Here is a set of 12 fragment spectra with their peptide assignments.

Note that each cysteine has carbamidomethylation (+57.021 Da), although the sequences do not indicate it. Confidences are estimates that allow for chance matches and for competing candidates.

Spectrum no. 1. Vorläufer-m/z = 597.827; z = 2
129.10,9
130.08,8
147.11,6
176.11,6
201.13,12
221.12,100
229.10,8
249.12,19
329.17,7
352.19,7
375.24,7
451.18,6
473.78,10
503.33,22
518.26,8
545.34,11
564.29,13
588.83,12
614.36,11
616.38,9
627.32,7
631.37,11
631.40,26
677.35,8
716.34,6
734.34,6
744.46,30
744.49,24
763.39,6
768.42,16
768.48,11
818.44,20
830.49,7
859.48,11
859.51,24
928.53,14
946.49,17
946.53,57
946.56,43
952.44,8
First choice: TFSDLQSLRK
Probability: 99%
Calculated mass: 1193.6404 Da | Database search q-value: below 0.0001
Labelled peaks: y4 503.33, y5 631.40, y6 744.46, y7 859.51, y8 946.53, y8^2 473.78, b4 451.18, y5-NH3 614.36, y8-H2O 928.53, a2 221.12, p-H2O^2 588.83

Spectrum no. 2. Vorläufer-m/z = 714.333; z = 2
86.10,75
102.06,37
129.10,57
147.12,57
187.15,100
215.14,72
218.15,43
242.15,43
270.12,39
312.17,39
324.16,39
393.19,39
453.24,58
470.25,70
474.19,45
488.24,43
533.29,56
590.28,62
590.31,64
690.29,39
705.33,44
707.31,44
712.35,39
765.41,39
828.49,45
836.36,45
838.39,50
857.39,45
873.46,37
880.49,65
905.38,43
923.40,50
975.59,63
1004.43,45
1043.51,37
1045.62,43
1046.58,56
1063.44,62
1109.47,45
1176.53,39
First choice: (pyro)-QLLDHMDSWTAK
Probability: 99%
Calculated mass: 1426.6551 Da | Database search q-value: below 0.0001
Labelled peaks: y2 218.15, y7 838.39, b4 453.24, b7 836.36, b8 923.40, b9 1109.47, y1-H2O 129.10, y4-NH3 488.24, b8-H2O 905.38, p-H2O^2 705.33, immonium L/I 86.10

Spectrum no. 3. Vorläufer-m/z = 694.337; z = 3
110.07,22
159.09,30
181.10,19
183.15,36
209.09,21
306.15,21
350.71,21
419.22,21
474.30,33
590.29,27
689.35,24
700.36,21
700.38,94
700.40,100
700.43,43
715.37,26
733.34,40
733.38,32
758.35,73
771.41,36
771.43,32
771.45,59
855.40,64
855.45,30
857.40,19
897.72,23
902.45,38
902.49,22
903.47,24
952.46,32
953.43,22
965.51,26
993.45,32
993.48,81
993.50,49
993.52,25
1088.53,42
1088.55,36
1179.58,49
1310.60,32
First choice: RSTMVGTPYWMAPEVVTR
Probability: 90%
Calculated mass: 2080.0234 Da | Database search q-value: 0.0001
Labelled peaks: y4 474.30, y6 700.40, y6^2 350.71, y7 771.43, y8 902.49, y9 1088.55, b7 733.38, b9 993.48, b10 1179.58, b10^2 590.29, b11 1310.60, b7-H2O 715.37, immonium W 159.09

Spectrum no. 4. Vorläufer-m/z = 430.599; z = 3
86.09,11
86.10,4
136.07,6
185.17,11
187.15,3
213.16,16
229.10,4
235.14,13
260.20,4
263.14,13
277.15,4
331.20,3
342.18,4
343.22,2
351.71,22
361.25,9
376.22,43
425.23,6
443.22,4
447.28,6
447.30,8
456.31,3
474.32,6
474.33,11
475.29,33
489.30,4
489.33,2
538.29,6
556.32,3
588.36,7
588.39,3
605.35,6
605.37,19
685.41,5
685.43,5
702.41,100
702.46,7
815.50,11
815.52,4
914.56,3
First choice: VIYVLPMLTIK
Probability: 99%
Calculated mass: 1288.7829 Da | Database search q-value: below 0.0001
Labelled peaks: y2 260.20, y3 361.25, y4 474.33, y5 605.37, y6 702.41, y6^2 351.71, y7 815.52, y8 914.56, b2 213.16, b3 376.22, b4 475.29, b5 588.39, b6 685.43, y4-H2O 456.31, a2 185.17, int(YV) 263.14, int(IY) 277.15, int(LPM) 342.18, immonium L/I 86.09, immonium Y 136.07

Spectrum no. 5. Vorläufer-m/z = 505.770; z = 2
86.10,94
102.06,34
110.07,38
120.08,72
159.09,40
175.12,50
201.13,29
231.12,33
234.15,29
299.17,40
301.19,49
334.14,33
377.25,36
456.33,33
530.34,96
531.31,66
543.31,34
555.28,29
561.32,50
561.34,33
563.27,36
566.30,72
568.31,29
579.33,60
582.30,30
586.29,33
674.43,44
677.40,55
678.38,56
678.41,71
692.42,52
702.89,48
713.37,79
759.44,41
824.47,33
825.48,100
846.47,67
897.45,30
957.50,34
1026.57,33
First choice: GEFFELIR
Probability: 99%
Calculated mass: 1009.5233 Da | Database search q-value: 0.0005
Labelled peaks: y1 175.12, y5 677.40, y6 824.47, b3 334.14, immonium F 120.08

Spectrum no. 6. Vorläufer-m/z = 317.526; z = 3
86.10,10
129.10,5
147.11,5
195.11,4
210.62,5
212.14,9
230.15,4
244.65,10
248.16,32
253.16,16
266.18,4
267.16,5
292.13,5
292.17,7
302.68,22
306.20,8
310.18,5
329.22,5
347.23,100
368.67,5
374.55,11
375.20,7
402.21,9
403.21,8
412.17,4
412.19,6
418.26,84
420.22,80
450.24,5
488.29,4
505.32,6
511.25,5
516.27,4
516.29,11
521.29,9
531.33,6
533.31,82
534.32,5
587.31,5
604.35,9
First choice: KYQIAVTK
Probability: 95%
Calculated mass: 949.5597 Da | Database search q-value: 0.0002
Labelled peaks: y1 147.11, y2 248.16, y3 347.23, y4 418.26, y5^2 266.18, b2 292.17, b3 420.22, b3^2 210.62, b4 533.31, b4^2 267.16, b5 604.35, b5^2 302.68, y1-H2O 129.10, y2-H2O 230.15, y3-H2O 329.22, b3-H2O 402.21, b5-NH3 587.31, a4 505.32, immonium L/I 86.10

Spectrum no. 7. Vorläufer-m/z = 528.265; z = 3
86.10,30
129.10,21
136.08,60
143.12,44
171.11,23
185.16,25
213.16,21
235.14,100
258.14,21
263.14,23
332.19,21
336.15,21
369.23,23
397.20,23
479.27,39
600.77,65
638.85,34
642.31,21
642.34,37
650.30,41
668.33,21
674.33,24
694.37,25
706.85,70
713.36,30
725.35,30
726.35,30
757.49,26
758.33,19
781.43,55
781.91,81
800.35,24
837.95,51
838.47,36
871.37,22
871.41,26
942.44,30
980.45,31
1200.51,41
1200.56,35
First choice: AVLVGYDEHFSFAK
Probability: 90%
Calculated mass: 1581.7827 Da | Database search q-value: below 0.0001
Labelled peaks: y8 980.45, y10 1200.51, y10^2 600.77, y11^2 650.30, y12^2 706.85, b2 171.11, y1-H2O 129.10, b11-H2O 1200.56, b12-H2O^2 674.33, a2 143.12, immonium L/I 86.10, immonium Y 136.08

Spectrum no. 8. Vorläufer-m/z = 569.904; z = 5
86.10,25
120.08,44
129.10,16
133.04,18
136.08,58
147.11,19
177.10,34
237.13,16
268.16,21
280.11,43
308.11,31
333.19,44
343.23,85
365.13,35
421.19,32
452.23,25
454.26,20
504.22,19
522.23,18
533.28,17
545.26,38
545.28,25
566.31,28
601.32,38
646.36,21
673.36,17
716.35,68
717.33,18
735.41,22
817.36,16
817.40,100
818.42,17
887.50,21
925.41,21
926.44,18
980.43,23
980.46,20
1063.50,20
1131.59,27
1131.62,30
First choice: LPHANIPSATSSLSPGLAPFTLKPDGTR
Probability: 90%
Calculated mass: 2844.5134 Da | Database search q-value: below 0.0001
Labelled peaks: y3 333.19, y5 545.26, y6 673.36, y8 887.50, y10 1131.62, y10^2 566.31, y14^2 735.41, b5 533.28, b6 646.36, int(PGL) 268.16, int(TLK) 343.23, immonium L/I 86.10, immonium F 120.08

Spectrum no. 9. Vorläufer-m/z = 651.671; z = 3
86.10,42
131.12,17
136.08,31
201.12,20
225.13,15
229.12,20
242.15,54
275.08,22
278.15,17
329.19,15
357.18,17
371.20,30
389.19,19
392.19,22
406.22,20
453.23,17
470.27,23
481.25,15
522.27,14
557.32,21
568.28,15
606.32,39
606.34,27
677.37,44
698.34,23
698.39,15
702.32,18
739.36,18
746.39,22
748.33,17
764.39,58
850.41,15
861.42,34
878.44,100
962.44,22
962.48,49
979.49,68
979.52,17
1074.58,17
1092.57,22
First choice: LQEVLDYLTNSASLQMK
Probability: 99%
Calculated mass: 1951.9925 Da | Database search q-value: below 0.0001
Labelled peaks: y2 278.15, y3 406.22, y5 606.32, y6 677.37, y7 764.39, y8 878.44, y9 979.49, y10 1092.57, b2 242.15, b4 470.27, b7 861.42, y3-NH3 389.19, y7-H2O 746.39, y9-H2O^2 481.25, y10-H2O 1074.58, b4-NH3 453.23, int(SL) 201.12, immonium L/I 86.10, immonium Y 136.08

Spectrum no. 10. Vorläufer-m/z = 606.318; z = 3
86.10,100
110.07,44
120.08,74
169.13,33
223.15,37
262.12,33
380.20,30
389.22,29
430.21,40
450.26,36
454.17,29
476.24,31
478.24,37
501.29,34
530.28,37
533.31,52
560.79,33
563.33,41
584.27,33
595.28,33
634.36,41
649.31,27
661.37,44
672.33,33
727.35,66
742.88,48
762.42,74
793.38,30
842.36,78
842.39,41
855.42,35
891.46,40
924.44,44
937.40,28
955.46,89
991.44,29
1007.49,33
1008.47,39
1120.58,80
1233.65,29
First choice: SQHELLFSLTQICIK
Probability: 90%
Calculated mass: 1815.9553 Da | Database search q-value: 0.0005
Labelled peaks: y4 533.31, y5 661.37, y6 762.42, b5 595.28, b7 855.42, b8-H2O 924.44, immonium L/I 86.10, immonium H 110.07, immonium F 120.08

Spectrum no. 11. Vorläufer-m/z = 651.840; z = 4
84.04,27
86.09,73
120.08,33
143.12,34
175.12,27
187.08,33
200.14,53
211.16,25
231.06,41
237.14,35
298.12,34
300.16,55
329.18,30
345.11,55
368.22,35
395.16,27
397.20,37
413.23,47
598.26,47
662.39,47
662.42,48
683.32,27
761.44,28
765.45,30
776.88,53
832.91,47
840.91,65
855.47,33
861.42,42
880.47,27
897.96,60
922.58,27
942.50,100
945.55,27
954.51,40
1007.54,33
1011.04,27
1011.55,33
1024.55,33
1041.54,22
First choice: DDNLVSQLVHSLNQVSTDHIELK
Probability: 90%
Calculated mass: 2603.3191 Da | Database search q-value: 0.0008
Labelled peaks: y7 855.47, y8 942.50, y9 1041.54, y18^2 1024.55, b2 231.06, b3 345.11, int(SQL) 329.18, immonium L/I 86.09

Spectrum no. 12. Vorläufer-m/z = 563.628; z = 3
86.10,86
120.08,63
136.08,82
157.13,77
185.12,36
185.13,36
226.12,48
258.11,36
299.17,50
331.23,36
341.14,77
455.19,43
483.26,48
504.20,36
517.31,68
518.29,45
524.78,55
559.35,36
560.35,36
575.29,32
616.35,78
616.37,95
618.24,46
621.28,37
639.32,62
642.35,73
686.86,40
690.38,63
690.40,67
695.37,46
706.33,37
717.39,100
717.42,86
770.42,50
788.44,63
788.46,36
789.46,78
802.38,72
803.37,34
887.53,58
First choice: ALNPQDYVATVADALK
Probability: 99%
Calculated mass: 1687.8781 Da | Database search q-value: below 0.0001
Labelled peaks: y3 331.23, y5 517.31, y6 616.37, y7 717.42, y8 788.46, y9 887.53, b2 185.13, b3 299.17, b6 639.32, b7 802.38, y13-H2O^2 686.86, a2 157.13, int(NPQD) 455.19, immonium L/I 86.10, immonium Y 136.08

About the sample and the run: Species of origin: Homo sapiens. Digestion was done with trypsin. MS instrument: TripleTOF 5600.